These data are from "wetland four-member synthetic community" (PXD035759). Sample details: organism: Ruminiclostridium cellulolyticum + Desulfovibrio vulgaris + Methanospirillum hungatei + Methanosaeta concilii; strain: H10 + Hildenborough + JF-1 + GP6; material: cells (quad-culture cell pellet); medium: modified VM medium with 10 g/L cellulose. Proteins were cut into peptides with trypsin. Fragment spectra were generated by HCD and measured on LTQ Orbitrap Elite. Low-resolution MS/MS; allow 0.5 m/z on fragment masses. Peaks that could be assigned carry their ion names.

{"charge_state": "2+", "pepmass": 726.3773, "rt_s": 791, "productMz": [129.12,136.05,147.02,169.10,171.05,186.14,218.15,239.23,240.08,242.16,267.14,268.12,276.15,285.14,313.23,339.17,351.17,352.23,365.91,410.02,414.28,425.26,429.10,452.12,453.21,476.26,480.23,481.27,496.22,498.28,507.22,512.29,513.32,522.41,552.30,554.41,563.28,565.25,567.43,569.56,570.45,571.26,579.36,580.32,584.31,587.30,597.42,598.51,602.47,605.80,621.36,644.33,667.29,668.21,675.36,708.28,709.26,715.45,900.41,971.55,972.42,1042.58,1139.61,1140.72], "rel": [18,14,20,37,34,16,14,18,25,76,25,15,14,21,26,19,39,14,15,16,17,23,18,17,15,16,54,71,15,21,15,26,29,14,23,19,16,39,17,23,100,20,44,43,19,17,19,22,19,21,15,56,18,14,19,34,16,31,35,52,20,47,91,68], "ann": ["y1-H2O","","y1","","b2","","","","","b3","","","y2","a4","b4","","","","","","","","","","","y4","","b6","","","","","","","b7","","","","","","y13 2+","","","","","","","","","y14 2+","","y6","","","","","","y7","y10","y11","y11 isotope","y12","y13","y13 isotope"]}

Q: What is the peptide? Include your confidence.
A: VAAAPAAGGAAPAAEEK
Estimated confidence: almost certain, 99%

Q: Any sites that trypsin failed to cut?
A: Zero missed sites.